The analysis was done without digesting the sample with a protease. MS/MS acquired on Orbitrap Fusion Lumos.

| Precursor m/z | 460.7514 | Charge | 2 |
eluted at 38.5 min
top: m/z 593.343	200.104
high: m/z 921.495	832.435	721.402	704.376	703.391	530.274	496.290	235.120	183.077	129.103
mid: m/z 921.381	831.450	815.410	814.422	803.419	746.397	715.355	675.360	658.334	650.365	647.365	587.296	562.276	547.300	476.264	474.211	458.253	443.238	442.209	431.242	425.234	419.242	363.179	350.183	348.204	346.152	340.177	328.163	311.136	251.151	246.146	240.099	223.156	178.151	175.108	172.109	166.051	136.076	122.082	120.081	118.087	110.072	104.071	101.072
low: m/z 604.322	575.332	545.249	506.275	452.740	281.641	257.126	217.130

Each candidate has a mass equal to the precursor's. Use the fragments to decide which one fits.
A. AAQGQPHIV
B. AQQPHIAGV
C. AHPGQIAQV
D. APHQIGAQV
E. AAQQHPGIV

Answer B: AQQPHIAGV. Count the b and y ions that match: 6 for A, 14 for B, 7 for C, 7 for D and 4 for E.

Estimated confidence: 0.99
Matched peaks:
118.087: y1 +V
175.108: y2 +G
246.146: y3 +A
496.290: y5 +HI
593.343: y6 +P
721.402: y7 +Q
425.234: y8(2+) +Q
200.104: b2 +AQ
328.163: b3 +Q
562.276: b5 +PH
281.641: b5(2+)
675.360: b6 +I
746.397: b7 +A
803.419: b8 +G
704.376: y7-17
832.435: y8-17
183.077: b2-17
311.136: b3-17
545.249: b5-17
658.334: b6-17
172.109: a2
647.365: a6
223.156: HI-28 internal
235.120: PH internal
251.151: HI internal
257.126: QQ internal
348.204: PHI internal
363.179: QPH internal
419.242: PHIA internal
476.264: QPHI internal
101.072: imm Q
110.072: imm H